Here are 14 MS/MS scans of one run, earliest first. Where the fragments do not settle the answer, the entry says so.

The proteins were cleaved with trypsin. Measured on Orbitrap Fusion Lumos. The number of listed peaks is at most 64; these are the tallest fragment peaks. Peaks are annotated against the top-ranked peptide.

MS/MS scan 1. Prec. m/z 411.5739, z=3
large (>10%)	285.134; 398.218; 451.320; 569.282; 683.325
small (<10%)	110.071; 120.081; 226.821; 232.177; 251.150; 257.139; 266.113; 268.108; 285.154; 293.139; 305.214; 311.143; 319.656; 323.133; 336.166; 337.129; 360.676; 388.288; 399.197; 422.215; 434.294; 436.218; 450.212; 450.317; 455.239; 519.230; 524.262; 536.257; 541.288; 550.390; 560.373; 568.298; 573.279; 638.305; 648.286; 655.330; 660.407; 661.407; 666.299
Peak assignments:
451.320,y1 +K[+304.2071]
550.390,y2 +V
285.134,b2 +FH
398.218,b3 +L
455.239,b4 +G
569.282,b5 +N
683.325,b6 +N
434.294,y1-NH3
666.299,b6-NH3
257.139,a2
541.288,a5
655.330,a6
251.150,internal-HL
285.154,internal-LGN
399.197,internal-LGNN
422.215,internal-HLGN
110.071,imm(H)
120.081,imm(F)
305.214,cleaved tag
Top hit: FHLGNNVK[+304.2071] - firm, 99%
Precursor mass error: +0.1 ppm; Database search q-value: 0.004; From protein: Large ribosomal subunit protein bL27 (rpmA, Q6MGS4)

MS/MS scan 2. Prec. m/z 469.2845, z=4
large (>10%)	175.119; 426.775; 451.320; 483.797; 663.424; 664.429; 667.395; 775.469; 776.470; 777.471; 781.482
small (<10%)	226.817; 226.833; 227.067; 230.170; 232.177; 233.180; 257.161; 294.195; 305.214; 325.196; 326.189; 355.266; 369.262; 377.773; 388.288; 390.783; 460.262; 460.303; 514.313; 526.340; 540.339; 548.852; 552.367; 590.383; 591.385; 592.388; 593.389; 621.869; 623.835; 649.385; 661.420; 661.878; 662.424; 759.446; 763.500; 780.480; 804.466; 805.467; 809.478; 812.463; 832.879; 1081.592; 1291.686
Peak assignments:
451.320,y1 +K[+304.2071]
552.367,y2 +T
667.395,y3 +D
369.262,b1++ +[+304.2071]-K[+304.2071]
426.775,b2++ +N[+0.9840]
483.797,b3++ +N
540.339,b4++ +L
661.878,b6++ +QD
649.385,y3-H2O
325.196,y3-H2O++
305.214,cleaved tag
Top hit: [+304.2071]-K[+304.2071]N[+0.9840]NLQDTK[+304.2071] - good, 90%; [+304.2071]-K[+304.2071]NN[+0.9840]LQDTK[+304.2071] - speculative, 10%
Precursor mass error: -0.1 ppm; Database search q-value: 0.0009; From protein: DM2 domain-containing protein (Bd1337, Q6MNC2)

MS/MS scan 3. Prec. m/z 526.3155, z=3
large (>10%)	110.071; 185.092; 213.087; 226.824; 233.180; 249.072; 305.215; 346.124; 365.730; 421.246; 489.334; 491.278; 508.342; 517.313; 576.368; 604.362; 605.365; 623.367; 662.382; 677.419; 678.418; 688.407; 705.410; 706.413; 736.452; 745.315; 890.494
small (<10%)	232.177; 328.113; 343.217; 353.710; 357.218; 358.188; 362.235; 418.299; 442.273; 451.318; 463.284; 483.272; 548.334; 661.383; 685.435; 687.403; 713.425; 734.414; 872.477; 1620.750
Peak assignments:
451.318,y1 +K[+304.2071]
508.342,y2 +G
623.367,y3 +N[+0.9840]
736.452,y4 +L
418.299,b1 +[+304.2071]-I
489.334,b2 +A
576.368,b3 +S
713.425,b4 +H
357.218,b4++
421.246,b5++ +Q
685.435,a4
110.071,imm(H)
305.215,cleaved tag
Top hit: [+304.2071]-IASHQLN[+0.9840]GK[+304.2071] - good, 90%
Precursor mass error: +1.1 ppm; From protein: Adventurous gliding motility protein U (Bd0417, Q6MQP3)

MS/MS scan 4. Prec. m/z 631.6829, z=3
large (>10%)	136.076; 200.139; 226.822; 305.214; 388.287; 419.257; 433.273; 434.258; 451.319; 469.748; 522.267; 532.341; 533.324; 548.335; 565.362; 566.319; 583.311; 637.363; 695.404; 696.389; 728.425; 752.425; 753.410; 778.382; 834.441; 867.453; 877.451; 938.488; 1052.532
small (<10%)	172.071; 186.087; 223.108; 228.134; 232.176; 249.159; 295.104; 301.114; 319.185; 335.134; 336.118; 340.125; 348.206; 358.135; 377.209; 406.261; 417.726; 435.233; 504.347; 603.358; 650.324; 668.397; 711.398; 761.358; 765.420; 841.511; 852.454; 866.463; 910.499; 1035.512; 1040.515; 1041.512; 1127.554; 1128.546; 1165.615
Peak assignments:
451.319,y1 +K[+304.2071]
565.362,y2 +N
728.425,y3 +Y
841.511,y4 +L
433.273,b1 +[+304.2071]-Q
532.341,b2 +V
695.404,b3 +Y
752.425,b4 +G
867.453,b5 +N[+0.9840]
938.488,b6 +A
1052.532,b7 +N
1165.615,b8 +L
548.335,y2-NH3
711.398,y3-NH3
1035.512,b7-NH3
504.347,a2
910.499,a6
186.087,internal-AN
200.139,internal-NL-CO
228.134,internal-NL
301.114,internal-N[+0.9840]AN
336.118,internal-YGN[+0.9840]
358.135,internal-GN[+0.9840]AN
136.076,imm(Y)
305.214,cleaved tag
Top hit: [+304.2071]-QVYGN[+0.9840]ANLYNK[+304.2071] - tentative, 60%; [+304.2071]-Q[+0.9840]VYGNANLYNK[+304.2071] - speculative, 30%

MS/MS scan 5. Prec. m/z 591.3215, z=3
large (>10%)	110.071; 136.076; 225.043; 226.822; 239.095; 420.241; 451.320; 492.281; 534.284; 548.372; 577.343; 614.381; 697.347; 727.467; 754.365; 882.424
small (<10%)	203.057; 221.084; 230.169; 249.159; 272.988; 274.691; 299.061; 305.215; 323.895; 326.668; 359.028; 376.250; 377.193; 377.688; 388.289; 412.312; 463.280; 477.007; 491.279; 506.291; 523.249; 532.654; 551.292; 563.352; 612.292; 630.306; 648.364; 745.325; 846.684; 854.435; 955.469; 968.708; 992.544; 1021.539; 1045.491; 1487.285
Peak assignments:
451.320,y1 +K[+304.2071]
614.381,y2 +Y
727.467,y3 +L
420.241,b1 +[+304.2071]-N[+0.9840]
534.284,b2 +N
697.347,b3 +Y
754.365,b4 +G
882.424,b5 +Q
1045.491,b6 +Y
506.291,a2
854.435,a5
136.076,imm(Y)
305.215,cleaved tag
Top hit: [+304.2071]-N[+0.9840]NYGQYLYK[+304.2071] - firm, 98%
Precursor mass error: -0.6 ppm; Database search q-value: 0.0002

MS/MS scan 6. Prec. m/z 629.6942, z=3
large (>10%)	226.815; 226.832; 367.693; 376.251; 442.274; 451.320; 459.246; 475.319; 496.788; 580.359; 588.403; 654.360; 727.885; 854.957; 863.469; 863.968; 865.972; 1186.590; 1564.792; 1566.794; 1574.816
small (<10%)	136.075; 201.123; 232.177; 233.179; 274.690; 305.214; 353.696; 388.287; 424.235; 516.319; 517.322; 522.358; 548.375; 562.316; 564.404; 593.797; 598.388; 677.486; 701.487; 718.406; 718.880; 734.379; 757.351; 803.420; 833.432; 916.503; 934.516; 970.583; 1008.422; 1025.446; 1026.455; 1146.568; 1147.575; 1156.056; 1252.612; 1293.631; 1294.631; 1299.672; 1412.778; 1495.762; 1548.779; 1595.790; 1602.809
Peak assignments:
451.320,y1 +K[+304.2071]
580.359,y2 +E
459.246,y5++ +LSD[+21.9819]
1186.590,y8 +PGD
593.797,y8++
1299.672,y9 +L
376.251,b1 +[+304.2071]-A
475.319,b2 +V
588.403,b3 +L
701.487,b4 +L
970.583,b7 +PGD
305.214,cleaved tag
Top hit: [+304.2071]-AVLLPGDLSDEK[+304.2071], carrying a sodium ion in place of a proton (+21.982 Da) at an undetermined site - good, 90%

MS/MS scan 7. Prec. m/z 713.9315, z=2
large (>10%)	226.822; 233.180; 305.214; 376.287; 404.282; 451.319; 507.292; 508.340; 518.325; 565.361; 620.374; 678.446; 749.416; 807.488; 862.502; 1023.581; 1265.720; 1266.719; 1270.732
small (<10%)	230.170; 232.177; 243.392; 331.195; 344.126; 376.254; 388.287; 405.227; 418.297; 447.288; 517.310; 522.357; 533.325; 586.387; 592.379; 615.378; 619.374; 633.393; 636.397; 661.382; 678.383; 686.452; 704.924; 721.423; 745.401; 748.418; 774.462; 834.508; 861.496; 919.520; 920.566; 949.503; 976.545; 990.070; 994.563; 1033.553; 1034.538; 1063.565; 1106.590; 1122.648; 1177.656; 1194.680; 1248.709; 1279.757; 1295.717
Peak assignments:
451.319,y1 +K[+304.2071]
508.340,y2 +G
565.361,y3 +G
678.446,y4 +L
807.488,y5 +E
920.566,y6 +L
1023.581,y7 +C
404.282,b1 +[+304.2071]-V
507.292,b2 +C
620.374,b3 +L
749.416,b4 +E
862.502,b5 +L
919.520,b6 +G
976.545,b7 +G
376.287,a1
592.379,a3
721.423,a4
834.508,a5
704.924,prec-H2O++
305.214,cleaved tag
Top hit: [+304.2071]-VCLELGGK[+304.2071] - firm, 99%
Precursor mass error: -1.8 ppm

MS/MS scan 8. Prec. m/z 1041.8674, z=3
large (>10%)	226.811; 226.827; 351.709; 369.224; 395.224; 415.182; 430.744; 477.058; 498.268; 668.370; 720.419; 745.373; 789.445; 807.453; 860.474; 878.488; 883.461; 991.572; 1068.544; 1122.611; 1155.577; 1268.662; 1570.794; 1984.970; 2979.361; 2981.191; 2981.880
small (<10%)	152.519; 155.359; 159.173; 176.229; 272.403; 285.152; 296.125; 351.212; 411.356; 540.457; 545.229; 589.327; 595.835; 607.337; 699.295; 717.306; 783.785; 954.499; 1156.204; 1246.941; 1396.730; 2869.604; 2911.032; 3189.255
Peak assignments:
369.224,y3 +PPR
498.268,y4 +E
668.370,y6 +GI
883.461,y8 +TN
954.499,y9 +A
1068.544,y10 +N
1155.577,y11 +S
1268.662,y12 +I
1396.730,y13 +Q
1570.794,y15 +SS
607.337,b3 +[+304.2071]-NST
720.419,b4 +L
807.453,b5 +S
878.488,b6 +A
991.572,b7 +L
1122.611,b8 +M
351.212,y3-H2O
589.327,b3-H2O
789.445,b5-H2O
860.474,b6-H2O
Top hit: [+304.2071]-NSTLSALMP[+15.9949]SETSSQISNATNGIEPPR at M+1 - fair, 70%; [+304.2071]-NSTLSALM[+15.9949]PSETSSQISNATNGIEPPR at M+1 - speculative, 20%

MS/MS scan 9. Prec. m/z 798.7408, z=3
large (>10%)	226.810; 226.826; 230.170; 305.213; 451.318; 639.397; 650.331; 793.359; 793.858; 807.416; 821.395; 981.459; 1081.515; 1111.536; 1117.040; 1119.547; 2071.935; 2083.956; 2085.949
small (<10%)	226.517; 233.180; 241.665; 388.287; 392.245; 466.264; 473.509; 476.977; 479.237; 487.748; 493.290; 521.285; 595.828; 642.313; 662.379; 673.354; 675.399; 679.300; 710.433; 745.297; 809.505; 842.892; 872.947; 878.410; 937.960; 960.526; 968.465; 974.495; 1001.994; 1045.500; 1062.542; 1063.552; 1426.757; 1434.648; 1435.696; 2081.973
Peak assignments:
451.318,y1 +K[+304.2071]
639.397,y3 +ST
710.433,y4 +A
809.505,y5 +V
960.526,y6 +E[+21.9819]
1426.757,y10
872.947,y13++ +GNF
1001.994,y15++ +EE
392.245,b1 +[+304.2071]-S
521.285,b2 +E
650.331,b3 +E
821.395,b5 +GN
968.465,b6 +F
493.290,a2
305.213,cleaved tag
Top hit: [+304.2071]-SEEGNFFYGVEVASTK[+304.2071] + a sodium ion in place of a proton (+21.982 Da) (site open) - good, 90%
From protein: Major outer membrane protein (Bd0427, Q6MQN4)

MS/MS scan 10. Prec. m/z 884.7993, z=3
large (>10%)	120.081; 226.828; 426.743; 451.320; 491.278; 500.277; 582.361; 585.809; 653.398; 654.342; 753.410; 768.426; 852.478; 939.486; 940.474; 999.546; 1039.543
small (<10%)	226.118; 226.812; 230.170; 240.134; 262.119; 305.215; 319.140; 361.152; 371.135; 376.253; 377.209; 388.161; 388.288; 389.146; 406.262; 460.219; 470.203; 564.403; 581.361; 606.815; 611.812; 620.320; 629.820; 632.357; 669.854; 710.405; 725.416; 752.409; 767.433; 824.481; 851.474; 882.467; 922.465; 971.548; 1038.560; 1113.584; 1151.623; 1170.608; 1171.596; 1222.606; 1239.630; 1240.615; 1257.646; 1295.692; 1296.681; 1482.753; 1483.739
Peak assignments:
451.320,y1 +K[+304.2071]
582.361,y2 +M
653.398,y3 +A
768.426,y4 +N[+0.9840]
940.474,y6 +GD
1039.543,y7 +V
1296.681,y10 +GSL
376.253,b1 +[+304.2071]-A
491.278,b2 +D
654.342,b3 +Y
753.410,b4 +V
852.478,b5 +V
999.546,b6 +F
1113.584,b7 +N
1170.608,b8 +G
1257.646,b9 +S
922.465,y6-H2O
1239.630,b9-H2O
1240.615,b9-NH3
1483.739,b12-NH3
725.416,a4
824.481,a5
971.548,a6
262.119,internal-FN
319.140,internal-FNG
120.081,imm(F)
305.215,cleaved tag
Top hit: [+304.2071]-ADYVVFNGSVGSLVGDN[+0.9840]AMK[+304.2071] - good, 85%; another sequence or form - speculative, 15%
Precursor mass error: -0.0 ppm; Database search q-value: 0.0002; From protein: Copper-containing nitrite reductase (Bd2608, Q6MK08)

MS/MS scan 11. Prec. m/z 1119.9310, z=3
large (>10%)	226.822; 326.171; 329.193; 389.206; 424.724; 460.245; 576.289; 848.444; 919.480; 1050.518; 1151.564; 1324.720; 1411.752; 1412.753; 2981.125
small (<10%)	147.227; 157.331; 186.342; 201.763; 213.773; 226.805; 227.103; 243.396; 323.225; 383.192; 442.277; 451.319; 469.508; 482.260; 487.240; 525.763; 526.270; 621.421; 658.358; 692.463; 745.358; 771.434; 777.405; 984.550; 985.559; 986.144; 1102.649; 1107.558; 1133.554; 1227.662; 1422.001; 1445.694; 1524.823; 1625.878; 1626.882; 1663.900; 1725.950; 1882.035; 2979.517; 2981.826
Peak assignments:
329.193,y3 +PGR
442.277,y4 +L
658.358,y6 +SE
771.434,y7 +L
984.550,y9 +NV
1227.662,y12 +GSV
1324.720,y13 +P
1411.752,y14 +S
1524.823,y15 +L
1625.878,y16 +T
777.405,b5
848.444,b6 +A
919.480,b7 +A
1050.518,b8 +M
1151.564,b9 +T
1133.554,b9-H2O
326.171,internal-PEV
383.192,internal-PEVG
482.260,internal-PEVGV
985.559,y9 iso1
1412.753,y14 iso1
1626.882,y16 iso1
Top hit: [+304.2071]-SAENAAAMTPEVGVVTLSPGSVNVLSELPGR at M+1 - firm, 99%
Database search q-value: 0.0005

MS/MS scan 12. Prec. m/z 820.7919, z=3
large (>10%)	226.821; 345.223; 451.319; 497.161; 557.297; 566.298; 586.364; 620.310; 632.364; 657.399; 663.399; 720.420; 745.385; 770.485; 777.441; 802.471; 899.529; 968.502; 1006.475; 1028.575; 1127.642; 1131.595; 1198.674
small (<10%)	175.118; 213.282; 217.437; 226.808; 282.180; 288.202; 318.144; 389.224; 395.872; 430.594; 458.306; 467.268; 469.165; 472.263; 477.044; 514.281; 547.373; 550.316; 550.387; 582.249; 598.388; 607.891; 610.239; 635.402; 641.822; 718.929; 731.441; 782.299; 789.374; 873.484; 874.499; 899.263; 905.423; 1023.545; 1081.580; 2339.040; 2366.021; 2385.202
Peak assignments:
175.118,y1 +R
288.202,y2 +I
345.223,y3 +G
458.306,y4 +L
586.364,y5 +Q
657.399,y6 +A
770.485,y7 +L
899.529,y8 +E
1028.575,y9 +E
1127.642,y10 +V
1198.674,y11 +A
550.316,b3 +[+304.2071]-STG
663.399,b4 +I
720.420,b5 +G
777.441,b6 +G
874.499,b7 +P
1131.595,b10-H2O
635.402,a4
Top hit: [+304.2071]-STGIGGPSTSIAVEELAQLGIR - firm, 99%
Precursor mass error: -0.7 ppm; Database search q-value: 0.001

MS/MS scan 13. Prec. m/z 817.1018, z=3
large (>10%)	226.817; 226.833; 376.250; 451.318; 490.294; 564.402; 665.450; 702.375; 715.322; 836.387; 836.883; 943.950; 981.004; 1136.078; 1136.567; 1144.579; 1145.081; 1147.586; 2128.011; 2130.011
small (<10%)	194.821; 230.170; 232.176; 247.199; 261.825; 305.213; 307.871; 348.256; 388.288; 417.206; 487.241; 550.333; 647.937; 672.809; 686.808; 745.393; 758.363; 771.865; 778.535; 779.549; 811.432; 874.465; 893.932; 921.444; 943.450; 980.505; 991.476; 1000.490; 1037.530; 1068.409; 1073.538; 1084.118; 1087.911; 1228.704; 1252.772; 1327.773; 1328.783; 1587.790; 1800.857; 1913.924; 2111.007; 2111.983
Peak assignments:
451.318,y1 +K[+304.2071]
564.402,y2 +L
665.450,y3 +T
778.535,y4 +L
1228.704,y8
1327.773,y9 +V
874.465,y13++
980.505,y15++ +PD
1037.530,y16++ +N
376.250,b1 +[+304.2071]-A
490.294,b2 +N
702.375,b4 +PD
991.476,b7 +MSA
348.256,a1
811.432,prec-NH3+++
305.213,cleaved tag
981.004,y15++ iso1
1328.783,y9 iso1
Top hit: [+304.2071]-ANPDMSAMVEGIELTLK[+304.2071] with a sodium ion in place of a proton (+21.982 Da) (unlocalised) - good, 90%

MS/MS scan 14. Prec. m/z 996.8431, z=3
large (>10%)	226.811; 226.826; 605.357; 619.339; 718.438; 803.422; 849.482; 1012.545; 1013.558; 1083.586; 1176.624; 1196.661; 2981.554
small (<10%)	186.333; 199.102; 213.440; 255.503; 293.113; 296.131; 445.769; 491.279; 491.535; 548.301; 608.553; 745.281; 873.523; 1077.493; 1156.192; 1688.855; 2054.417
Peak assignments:
605.357,y3 +D[-18.0106]GK[+304.2071]
718.438,y4 +L
849.482,y5 +M
1012.545,y6 +Y
1083.586,y7 +A
1196.661,y8 +I
491.279,b2 +[+304.2071]-GE
548.301,b3 +G
619.339,b4 +A
803.422,b6 +PS
1013.558,b8 +PI
1176.624,b9 +Y
293.113,internal-YE
Top hit: [+304.2071]-GEGAPSPIYEGEDSVIAYMLD[-18.0106]GK[+304.2071] - good, 90%
Precursor mass error: -0.3 ppm; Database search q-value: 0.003; From protein: 2-methylcitrate dehydratase (Bd2500, Q6MKA6)